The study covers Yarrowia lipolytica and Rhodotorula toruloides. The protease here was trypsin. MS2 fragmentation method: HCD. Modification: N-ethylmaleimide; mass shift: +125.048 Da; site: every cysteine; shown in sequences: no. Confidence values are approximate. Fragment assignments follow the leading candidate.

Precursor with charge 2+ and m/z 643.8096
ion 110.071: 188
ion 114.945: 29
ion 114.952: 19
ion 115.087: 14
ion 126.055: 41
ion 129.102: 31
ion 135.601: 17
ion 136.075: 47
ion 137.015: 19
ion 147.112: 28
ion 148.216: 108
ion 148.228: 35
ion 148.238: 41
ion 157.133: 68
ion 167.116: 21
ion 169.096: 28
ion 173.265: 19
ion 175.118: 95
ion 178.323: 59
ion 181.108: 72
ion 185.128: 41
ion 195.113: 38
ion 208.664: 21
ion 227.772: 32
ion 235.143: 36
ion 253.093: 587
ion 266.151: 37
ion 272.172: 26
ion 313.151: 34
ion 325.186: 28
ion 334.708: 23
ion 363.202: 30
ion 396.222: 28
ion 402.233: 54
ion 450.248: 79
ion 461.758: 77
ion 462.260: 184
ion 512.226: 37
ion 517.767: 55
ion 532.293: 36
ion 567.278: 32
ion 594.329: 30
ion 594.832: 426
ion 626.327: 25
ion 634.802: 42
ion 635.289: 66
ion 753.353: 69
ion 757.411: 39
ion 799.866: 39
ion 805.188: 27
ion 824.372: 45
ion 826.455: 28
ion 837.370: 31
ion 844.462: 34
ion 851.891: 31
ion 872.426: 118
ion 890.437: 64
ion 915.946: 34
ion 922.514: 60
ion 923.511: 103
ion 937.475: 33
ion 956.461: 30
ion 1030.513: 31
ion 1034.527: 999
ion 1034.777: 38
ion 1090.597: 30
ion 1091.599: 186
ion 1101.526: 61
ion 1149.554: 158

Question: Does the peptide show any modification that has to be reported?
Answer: No modification to report.

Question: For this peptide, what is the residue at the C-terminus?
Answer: R (arginine).

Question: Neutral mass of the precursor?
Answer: 1285.605 Da, found by subtracting 1.00728 from the m/z and multiplying the difference by 2.

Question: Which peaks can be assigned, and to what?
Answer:
* 175.118 = y1
* 450.248 = y4
* 753.353 = y7
* 937.475 = y9
* 1034.527 = y10
* 517.767 = y10(2+)
* 1149.554 = y11
* 253.093 = b2
* 837.370 = b8
* 512.226 = b10-H2O(2+)
* 634.802 = precursor-H2O(2+)
* 157.133 = int LA-CO
* 185.128 = int LA
* 110.071 = imm(H)

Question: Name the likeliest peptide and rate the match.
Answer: HDPLASTDFGAR
Match confidence: secure
Other candidates: none in contention

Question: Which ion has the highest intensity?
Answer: Ion: y10. m/z: 1034.527. Corresponds to the last 10 residues (PLASTDFGAR), charge 1+.

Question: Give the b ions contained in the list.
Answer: b2 and b8.